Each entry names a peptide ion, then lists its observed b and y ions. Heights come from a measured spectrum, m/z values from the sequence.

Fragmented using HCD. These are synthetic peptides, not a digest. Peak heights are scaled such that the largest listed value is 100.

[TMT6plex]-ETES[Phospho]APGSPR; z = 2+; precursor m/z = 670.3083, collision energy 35
{175.119, 34} y1
{272.172, 60} y2
{359.213, 69} b1
{416.225, 5} y4
{460.260, 19} b2
{513.278, 100} y5
{584.315, 95} y6
{589.303, 45} b3
{751.313, 4} y7
{981.404, 5} y9
{1165.498, 3} b9

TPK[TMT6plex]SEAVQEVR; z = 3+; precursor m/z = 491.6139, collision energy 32
{175.119, 25} y1
{199.108, 10} b2
{274.187, 26} y2
{278.686, 16} b3++
{322.202, 18} b4++
{386.724, 11} b5++
{403.230, 13} y3
{422.242, 9} b6++
{459.238, 2} y8++
{471.777, 2} b7++
{531.289, 55} y4
{556.366, 9} b3
{630.357, 52} y5
{637.867, 58} y9++
{643.398, 5} b4
{686.393, 29} y10++
{701.394, 100} y6
{772.440, 5} b5
{830.437, 20} y7
{843.477, 7} b6
{917.469, 39} y8
{942.546, 2} b7

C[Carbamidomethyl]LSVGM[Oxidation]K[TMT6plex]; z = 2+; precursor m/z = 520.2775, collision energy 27
{274.122, 52} b2
{340.204, 6} y4++
{361.154, 34} b3
{376.276, 34} y1
{383.720, 14} y5++
{440.262, 4} y6++
{523.311, 16} y2
{580.333, 100} y3
{679.401, 30} y4
{766.433, 75} y5

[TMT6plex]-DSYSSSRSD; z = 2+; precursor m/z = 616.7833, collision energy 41
{134.045, 8} y1
{221.077, 17} y2
{345.197, 33} b1
{377.178, 8} y3
{401.172, 7} y7++
{432.229, 30} b2
{506.749, 24} b7++
{551.242, 9} y5
{595.292, 34} b3
{638.274, 21} y6
{682.325, 41} b4
{769.357, 35} b5
{801.337, 14} y7
{856.389, 16} b6
{888.369, 100} y8

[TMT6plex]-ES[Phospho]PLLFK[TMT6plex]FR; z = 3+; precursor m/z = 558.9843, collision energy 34
{175.119, 9} y1
{322.187, 1} y2
{340.226, 2} y3++
{359.213, 6} b1
{413.760, 13} y4++
{470.303, 12} y5++
{575.371, 100} y7++
{658.870, 1} y8++
{677.383, 2} b7++
{736.348, 4} b4
{750.917, 2} b8++
{826.514, 1} y4
{849.432, 2} b5
{939.598, 1} y5

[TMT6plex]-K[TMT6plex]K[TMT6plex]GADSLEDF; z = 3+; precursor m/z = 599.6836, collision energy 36
{166.086, 95} y1
{281.113, 52} y2
{294.218, 7} b1++
{410.156, 2} y3
{472.847, 7} b2++
{501.357, 3} b3++
{536.876, 5} b4++
{587.428, 3} b1
{594.389, 100} b5++
{637.905, 62} b6++
{694.447, 34} b7++
{758.969, 41} b8++
{816.482, 34} b9++

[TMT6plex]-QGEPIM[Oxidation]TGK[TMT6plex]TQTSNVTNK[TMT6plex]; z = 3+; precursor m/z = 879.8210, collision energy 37
{358.229, 40} b1
{376.276, 27} y1
{415.250, 16} b2
{490.319, 23} y2
{544.293, 100} b3
{591.366, 34} y3
{641.346, 8} b4
{690.435, 11} y4
{708.900, 7} b9++
{754.430, 18} b5
{759.424, 4} b10++
{789.964, 4} y10++
{804.478, 13} y5
{818.475, 43} y11++
{823.453, 5} b11++
{868.999, 15} y12++
{873.977, 5} b12++
{891.510, 21} y6
{917.493, 3} b13++
{942.517, 15} y13++
{974.514, 7} b14++
{992.557, 18} y7
{1047.585, 11} y15++
{1120.616, 7} y8
{1140.617, 5} y17++
{1221.664, 8} y9

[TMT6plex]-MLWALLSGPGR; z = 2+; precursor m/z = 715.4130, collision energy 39
{175.119, 24} y1
{232.140, 2} y2
{329.193, 14} y3
{361.211, 100} b1
{386.215, 20} y4
{473.247, 20} y5
{474.295, 77} b2
{586.331, 17} y6
{660.374, 43} b3
{699.415, 20} y7
{731.411, 75} b4
{770.452, 40} y8
{844.495, 60} b5
{956.531, 49} y9
{1044.611, 9} b7
{1069.615, 45} y10
{1101.633, 4} b8

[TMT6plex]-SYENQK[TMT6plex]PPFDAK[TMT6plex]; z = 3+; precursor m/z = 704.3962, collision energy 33
{317.202, 8} b1
{376.276, 11} y1
{403.734, 7} y5++
{447.313, 42} y2
{452.260, 28} y6++
{480.266, 3} b2
{562.340, 11} y3
{604.837, 100} b6++
{609.308, 11} b3
{630.889, 11} y7++
{653.364, 12} b7++
{694.919, 2} y8++
{709.408, 5} y4
{723.351, 4} b4
{751.940, 9} y9++
{775.424, 7} b9++
{806.461, 19} y5
{816.461, 6} y10++
{832.938, 53} b10++
{851.410, 14} b5
{868.456, 17} b11++
{897.993, 8} y11++
{903.514, 75} y6
{1208.668, 11} b6

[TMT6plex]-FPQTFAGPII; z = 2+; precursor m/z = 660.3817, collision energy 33
{132.102, 2} y1
{245.186, 4} y2
{342.239, 25} y3
{377.239, 20} b1
{399.260, 11} y4
{470.297, 2} y5
{474.291, 1} b2
{602.350, 10} b3
{617.366, 1} y6
{703.398, 28} b4
{850.466, 29} b5
{921.503, 51} b6
{978.525, 100} b7
{1188.661, 3} b9